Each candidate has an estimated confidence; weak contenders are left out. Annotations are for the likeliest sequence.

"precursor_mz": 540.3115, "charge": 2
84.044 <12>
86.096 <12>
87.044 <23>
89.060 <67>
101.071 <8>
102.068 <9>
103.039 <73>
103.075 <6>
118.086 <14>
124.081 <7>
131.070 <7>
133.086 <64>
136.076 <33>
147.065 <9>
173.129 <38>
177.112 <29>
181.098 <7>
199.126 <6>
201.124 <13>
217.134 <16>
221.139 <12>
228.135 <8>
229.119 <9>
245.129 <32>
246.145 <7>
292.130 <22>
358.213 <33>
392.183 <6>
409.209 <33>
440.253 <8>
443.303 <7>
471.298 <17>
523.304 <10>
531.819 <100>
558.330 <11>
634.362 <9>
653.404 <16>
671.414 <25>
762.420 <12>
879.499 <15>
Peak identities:
  84.044 imm. Q-NH3
  86.096 imm. L/I
  101.071 imm. Q
  118.086 y1
  136.076 imm. Y
  173.129 a2
  201.124 b2
  228.135 y2-H2O
  229.119 y2-NH3
  246.145 y2
  358.213 int. LPF
  392.183 y3-NH3
  409.209 y3
  471.298 int. LPFL
  558.330 b5
  634.362 int. PFLIY
  653.404 b6-H2O
  671.414 b6
  762.420 int. PFLIYQ
  879.499 y7
Leading candidate: SLPFLIYQV [near certain]
PTMs: none
Error: +2.0 ppm
Intensity explained: 39%
Cleavages seen: 5 of 8
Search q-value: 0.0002
Protein: Neuropeptide Y receptor type 1 (NPY1R, P25929)
Position in protein: 170-178
Neutral mass: 1078.608 Da
Order not fixed by the main ion series: S1-L2, P3-L5

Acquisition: Material from Homo sapiens was analysed. Sample conditions: run type: fraction series; strain: SK-N-MC expressing HLA-A*02:01; material: cells; health: Ewing sarcoma; treatment: interferon gamma; dose: 100 IU/mL; time: 24 h; extract: HLA class I peptides (bb7.2 immunoprecipitation); fraction: 2. The peptides were not produced by a protease digestion step. Which instrument and fragmentation? Orbitrap Fusion and HCD.